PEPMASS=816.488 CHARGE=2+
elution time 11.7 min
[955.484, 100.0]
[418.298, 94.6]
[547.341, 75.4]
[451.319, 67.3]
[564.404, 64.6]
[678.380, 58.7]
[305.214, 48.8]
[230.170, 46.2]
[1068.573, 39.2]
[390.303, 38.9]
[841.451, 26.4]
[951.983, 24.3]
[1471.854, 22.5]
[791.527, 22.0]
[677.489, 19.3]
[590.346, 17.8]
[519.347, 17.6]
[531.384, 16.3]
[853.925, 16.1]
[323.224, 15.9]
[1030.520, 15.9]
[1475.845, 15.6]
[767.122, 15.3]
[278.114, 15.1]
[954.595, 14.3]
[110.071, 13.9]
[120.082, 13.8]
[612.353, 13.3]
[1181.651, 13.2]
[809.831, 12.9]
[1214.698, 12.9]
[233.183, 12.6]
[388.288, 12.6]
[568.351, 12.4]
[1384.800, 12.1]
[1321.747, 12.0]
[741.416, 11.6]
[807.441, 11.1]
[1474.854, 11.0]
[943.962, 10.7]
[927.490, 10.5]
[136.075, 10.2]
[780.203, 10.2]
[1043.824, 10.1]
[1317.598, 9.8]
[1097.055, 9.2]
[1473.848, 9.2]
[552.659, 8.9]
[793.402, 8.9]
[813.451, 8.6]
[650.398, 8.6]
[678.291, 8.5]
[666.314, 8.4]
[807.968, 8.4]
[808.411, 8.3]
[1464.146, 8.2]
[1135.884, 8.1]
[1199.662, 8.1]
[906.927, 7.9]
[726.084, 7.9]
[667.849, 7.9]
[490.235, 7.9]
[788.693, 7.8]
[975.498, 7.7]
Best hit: (+304.21)-LEMYNILK(+304.21)
How sure: confident
Competing matches: none found
Backbone bonds with an ion: 7 of 7
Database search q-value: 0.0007
Protein match: Threonine--tRNA ligase 1, cytoplasmic (TARS1, P26639)
Protein's organism: Homo sapiens
Peak assignments: 451.319 y1; 564.404 y2; 677.489 y3; 791.527 y4; 954.595 y5; 418.298 b1; 547.341 b2; 678.380 b3; 841.451 b4; 955.484 b5; 1068.573 b6; 1181.651 b7; 390.303 a1; 519.347 a2; 813.451 a4; 927.490 a5; 807.968 p-NH3(2+); 278.114 internal YN; 136.075 imm. Y; 305.214 intact tag

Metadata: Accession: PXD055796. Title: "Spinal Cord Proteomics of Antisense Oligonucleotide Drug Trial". Source species: Homo sapiens. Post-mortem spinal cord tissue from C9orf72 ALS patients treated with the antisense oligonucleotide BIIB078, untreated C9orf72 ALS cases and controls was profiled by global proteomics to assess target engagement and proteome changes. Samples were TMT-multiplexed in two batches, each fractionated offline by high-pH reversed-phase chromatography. The sample: run type: fraction series; material: spinal cord tissue; extract: high-pH reversed-phase peptide fraction; fraction: 23. Digested with trypsin. Instrument: Orbitrap Astral (fragmentation by HCD).